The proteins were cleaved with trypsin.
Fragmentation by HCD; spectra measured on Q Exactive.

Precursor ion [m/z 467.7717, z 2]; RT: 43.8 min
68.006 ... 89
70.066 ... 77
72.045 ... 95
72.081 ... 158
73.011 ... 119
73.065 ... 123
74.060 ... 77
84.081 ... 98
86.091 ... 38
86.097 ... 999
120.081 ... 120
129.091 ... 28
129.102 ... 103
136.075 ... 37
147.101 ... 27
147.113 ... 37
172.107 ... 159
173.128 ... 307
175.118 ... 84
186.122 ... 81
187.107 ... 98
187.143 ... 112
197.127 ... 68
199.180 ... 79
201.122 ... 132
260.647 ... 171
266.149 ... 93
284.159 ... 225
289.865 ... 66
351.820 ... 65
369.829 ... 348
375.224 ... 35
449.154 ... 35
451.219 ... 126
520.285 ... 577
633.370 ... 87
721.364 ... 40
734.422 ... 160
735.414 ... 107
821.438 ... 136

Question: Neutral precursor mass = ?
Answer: Computed: 933.529 Da. Method: (m/z − 1.00728) × 2.

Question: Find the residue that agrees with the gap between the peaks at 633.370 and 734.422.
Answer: The step is 101.052; threonine (T) has residue mass 101.048 and matches it.

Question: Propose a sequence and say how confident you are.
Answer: LSTLPFTR
Confidence: very strong
Alternatives: none

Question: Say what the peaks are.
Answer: 70.066 is immonium P; 74.060 is immonium T; 86.097 is immonium L/I; 120.081 is immonium F; 173.128 is a2; 175.118 is y1; 201.122 is b2; 260.647 is y4²⁺; 284.159 is b3-H2O; 520.285 is y4; 633.370 is y5; 734.422 is y6

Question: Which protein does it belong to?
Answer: Putative methyltransferase YMR310C (YMR310C, Q04867), residues 114 to 121.

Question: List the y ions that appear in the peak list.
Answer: y1, y4, y5 and y6.

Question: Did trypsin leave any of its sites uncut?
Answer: Zero missed sites.

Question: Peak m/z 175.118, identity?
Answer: m/z 175.118 represents y1, namely the last residue (R), charge 1+.